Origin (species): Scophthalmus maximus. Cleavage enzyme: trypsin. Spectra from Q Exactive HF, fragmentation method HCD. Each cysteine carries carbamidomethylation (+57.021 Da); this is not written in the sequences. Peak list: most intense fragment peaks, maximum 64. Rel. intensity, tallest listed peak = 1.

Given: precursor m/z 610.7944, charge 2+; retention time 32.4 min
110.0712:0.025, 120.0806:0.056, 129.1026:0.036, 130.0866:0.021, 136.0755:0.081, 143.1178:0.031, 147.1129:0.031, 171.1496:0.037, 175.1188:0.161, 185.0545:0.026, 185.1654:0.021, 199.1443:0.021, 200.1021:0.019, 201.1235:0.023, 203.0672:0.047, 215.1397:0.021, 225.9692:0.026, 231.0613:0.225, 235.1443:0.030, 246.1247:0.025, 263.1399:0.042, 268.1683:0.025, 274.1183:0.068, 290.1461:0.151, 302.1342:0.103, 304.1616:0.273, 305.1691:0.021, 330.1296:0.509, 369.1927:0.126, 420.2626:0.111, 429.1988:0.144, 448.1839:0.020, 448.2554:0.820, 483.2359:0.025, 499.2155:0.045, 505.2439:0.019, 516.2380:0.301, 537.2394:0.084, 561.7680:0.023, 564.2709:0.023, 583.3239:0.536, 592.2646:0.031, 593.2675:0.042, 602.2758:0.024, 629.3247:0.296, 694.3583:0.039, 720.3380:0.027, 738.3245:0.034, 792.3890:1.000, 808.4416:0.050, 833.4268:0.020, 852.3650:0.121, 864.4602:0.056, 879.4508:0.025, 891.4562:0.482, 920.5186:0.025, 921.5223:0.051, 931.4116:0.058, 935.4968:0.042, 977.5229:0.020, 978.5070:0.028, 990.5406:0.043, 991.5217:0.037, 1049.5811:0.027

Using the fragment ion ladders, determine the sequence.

The neutral mass calculated from the precursor m/z 610.7944 and charge 2+ is 1219.574 Da.

y ions read from the C-terminal end; the starting point is water plus a proton (19.018):
y1 175.1188: +156.1010 = R
y2 304.1616: +129.0428 = E
y4 516.2380: +212.0764 = a gap that could be D + P
y5 629.3247: +113.0867 = L/I
y6 792.3890: +163.0643 = Y
y7 891.4562: +99.0672 = V
From the last y ion to the whole peptide (MH+): 329.13 = a gap, not read here

The b-ion series, read from the N-terminus, with a start of 1.007 (one proton):
b2 231.0613: +230.0540 = tentatively D + D
b3 330.1296: +99.0683 = V
b4 429.1988: +99.0692 = V
b5 592.2646: +163.0658 = Y

What the steps support is [230.0540]VVYL[212.0764]ER; they leave the rest open. Each L may be isoleucine.

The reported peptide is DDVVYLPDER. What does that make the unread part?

230.0540 = DD (calculated 230.054)
212.0764 = PD (calculated 212.080)
Total: 1219.572 Da calculated, 1219.574 Da from the precursor.

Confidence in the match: firm
Fragment assignments:
m/z 175.1188: y1
m/z 304.1616: y2
m/z 516.2380: y4
m/z 629.3247: y5
m/z 792.3890: y6
m/z 891.4562: y7
m/z 231.0613: b2
m/z 330.1296: b3
m/z 429.1988: b4
m/z 592.2646: b5
m/z 499.2155: y4-NH3
m/z 203.0672: a2
m/z 302.1342: a3
m/z 602.2758: precursor-NH3++
m/z 171.1496: int(VV-CO)
m/z 199.1443: int(VV)
m/z 235.1443: int(VY-CO)
m/z 263.1399: int(VY)
m/z 136.0755: Imm-Y